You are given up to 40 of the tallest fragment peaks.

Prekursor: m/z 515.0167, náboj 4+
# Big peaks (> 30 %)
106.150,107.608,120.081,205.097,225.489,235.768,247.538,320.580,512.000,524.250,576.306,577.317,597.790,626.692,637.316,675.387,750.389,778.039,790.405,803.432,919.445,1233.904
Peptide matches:
* GGAGHGSLIIFGAEDVSDAKR - 90%
Modified residues: none
Chemical formula: C88H141N27O30
Theoretical neutral mass: 2056.0338 Da
Error: +1.9 ppm
Bonds covered: 8 of 20
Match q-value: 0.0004
Source protein: Propanediol utilization microcompartment protein PduB (CPZ25_010725, A0A4P9C8C6)
Protein positions: 109-129
Precursor neutral mass: 2056.038 Da
Explained peaks: y5 = 576.306; y6 +V = 675.387; y7 +D = 790.405; y8 +E = 919.445; y10²⁺ +GA = 524.250; y11²⁺ +F = 597.790; b8 = 637.316; b9 +I = 750.389; int FG = 205.097; Imm-F = 120.081

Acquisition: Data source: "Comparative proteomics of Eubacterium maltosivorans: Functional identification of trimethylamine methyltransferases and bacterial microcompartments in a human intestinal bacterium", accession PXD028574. Organism: Eubacterium maltosivorans. Sample details: material: cells; medium: basal medium with 2.5 g/L peptone and 2.5 g/L yeast extract; treatment: betaine; dose: 20 mM; time: late exponential phase. The proteins were cleaved with trypsin. The fragmentation method was HCD, and the measurements were made on Orbitrap Exploris 480.